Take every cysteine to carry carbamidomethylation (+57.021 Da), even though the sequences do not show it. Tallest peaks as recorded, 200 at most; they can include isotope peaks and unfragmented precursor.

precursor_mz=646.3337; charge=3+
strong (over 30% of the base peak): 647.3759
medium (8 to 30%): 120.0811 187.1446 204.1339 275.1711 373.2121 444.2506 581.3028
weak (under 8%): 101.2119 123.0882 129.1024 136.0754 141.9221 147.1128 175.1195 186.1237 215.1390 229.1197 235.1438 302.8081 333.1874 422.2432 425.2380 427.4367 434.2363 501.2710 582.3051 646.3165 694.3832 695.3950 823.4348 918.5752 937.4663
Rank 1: TLLDLLDSENELFTASR
Match confidence: 99%
Modified residues: none | Elemental formula: C84H137N21O31 | Matched intensity: 24% | Bond coverage: 8 of 16 | Order not fixed by the main ion series: T1-L2, L3-E9, A15-S16
Fragment matches: immonium F at 120.0811; y5 at 581.3028; a2 at 187.1446; y4 at 434.2363; y6 at 694.3832; b2 at 215.1390; y5 isotope at 582.3051; y1 at 175.1195; y8 at 937.4663; b4-H2O at 425.2380; y7 at 823.4348; y3 at 333.1874

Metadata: Proteolytic enzyme: trypsin.